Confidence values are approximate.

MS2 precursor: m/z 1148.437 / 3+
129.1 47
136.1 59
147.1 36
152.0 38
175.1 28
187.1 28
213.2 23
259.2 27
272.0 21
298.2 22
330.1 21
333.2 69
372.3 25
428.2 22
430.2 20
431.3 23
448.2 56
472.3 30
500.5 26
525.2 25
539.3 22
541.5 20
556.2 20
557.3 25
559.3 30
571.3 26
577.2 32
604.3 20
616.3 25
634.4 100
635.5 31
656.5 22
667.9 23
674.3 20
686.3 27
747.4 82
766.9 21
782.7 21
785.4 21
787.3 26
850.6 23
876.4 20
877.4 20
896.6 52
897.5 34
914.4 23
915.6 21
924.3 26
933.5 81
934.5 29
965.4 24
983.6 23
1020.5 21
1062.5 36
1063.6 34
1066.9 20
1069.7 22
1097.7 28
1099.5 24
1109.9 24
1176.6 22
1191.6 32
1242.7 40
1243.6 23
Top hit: KLEEGEEVS(+79.97)GSDIS(+79.97)GSEEDDEEGELGEDGEK, 0.30; KLEEGEEVS(+79.97)GSDISGS(+79.97)EEDDEEGELGEDGEK, 0.20; KLEEGEEVSGS(+79.97)DIS(+79.97)GSEEDDEEGELGEDGEK, 0.15; KLEEGEEVS(+79.97)GS(+79.97)DISGSEEDDEEGELGEDGEK, 0.15
Peak labels (first sequence): y1-18 (129.1), y1 (147.1), y3 (333.2), y4-18 (430.2), y4 (448.2), a4 (472.3), b5-18 (539.3), b9^2 (541.5), b5 (557.3), y5-18 (559.3), y5 (577.2), y6-18 (616.3), y6 (634.4), y6 13C (635.5), b6 (686.3), y7 (747.4), y8 (876.4), b8 (914.4), y9 (933.5), y9 13C (934.5), b9-98 (983.6), b19-98^2 (1020.5), y10 (1062.5), b19^2 (1069.7), y20^2 (1109.9), y11 or b21^2 (1191.6), b12-98 (1242.7), b12-98 13C (1243.6)

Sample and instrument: Origin (species): Mus musculus. The peptides were measured on Orbitrap Fusion Lumos. Low-resolution MS/MS; allow 0.5 m/z on fragment masses.